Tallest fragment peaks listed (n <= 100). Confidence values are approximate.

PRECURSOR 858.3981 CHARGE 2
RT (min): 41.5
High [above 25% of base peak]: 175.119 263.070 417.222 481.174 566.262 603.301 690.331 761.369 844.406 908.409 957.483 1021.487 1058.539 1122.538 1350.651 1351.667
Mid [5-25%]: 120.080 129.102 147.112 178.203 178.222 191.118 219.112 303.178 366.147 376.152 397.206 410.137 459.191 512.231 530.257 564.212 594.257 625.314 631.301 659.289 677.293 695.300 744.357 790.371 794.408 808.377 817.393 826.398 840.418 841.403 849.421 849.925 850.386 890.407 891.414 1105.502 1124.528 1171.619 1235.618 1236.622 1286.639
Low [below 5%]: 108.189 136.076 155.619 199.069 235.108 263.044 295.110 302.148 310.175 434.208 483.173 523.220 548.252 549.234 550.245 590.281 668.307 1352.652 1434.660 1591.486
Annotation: 175.119 (y1 +R) | 303.178 (y2 +Q) | 417.222 (y3 +N) | 603.301 (y4 +W) | 690.331 (y5 +S) | 761.369 (y6 +A) | 908.409 (y7 +M[Oxidation]) | 1021.487 (y8 +L) | 1122.538 (y9 +T) | 1235.618 (y10 +L) | 1350.651 (y11 +D) | 219.112 (b2 +AF) | 366.147 (b3 +M[Oxidation]) | 481.174 (b4 +D) | 594.257 (b5 +L) | 695.300 (b6 +T) | 808.377 (b7 +L) | 844.406 (y7-CH4SO) | 890.407 (y7-H2O) | 957.483 (y8-CH4SO) | 1058.539 (y9-CH4SO) | 1105.502 (y9-NH3) | 1171.619 (y10-CH4SO) | 1286.639 (y11-CH4SO) | 302.148 (b3-CH4SO) | 530.257 (b5-CH4SO) | 631.301 (b6-CH4SO) | 677.293 (b6-H2O) | 790.371 (b7-H2O) | 191.118 (a2) | 566.262 (a5) | 826.398 (precursor-CH4SO^2) | 263.070 (M[Oxidation]D internal) | 295.110 (FM[Oxidation] internal) | 376.152 (M[Oxidation]DL internal) | 410.137 (FM[Oxidation]D internal) | 523.220 (FM[Oxidation]DL internal) | 120.080 (F immonium) | 1236.622 (y10 M+1) | 1351.667 (y11 M+1) | 1352.652 (y11 M+2)
Best match: AFM[Oxidation]DLTLM[Oxidation]ASWNQR
Confidence: 99%
Modified residues: oxidation on M3 and oxidation on M8 | Molecular formula: C74H114N20O23S2 | Monoisotopic mass: 1714.7807 Da | Mass error: +0.5 ppm | Matched intensity: 80% | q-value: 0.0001 | Observed mass: 1714.782 Da

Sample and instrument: The sample: run type: standard; material: synthetic tryptic peptide pool. Setup: Orbitrap Fusion ETD, HCD. The peptides are synthetic standards.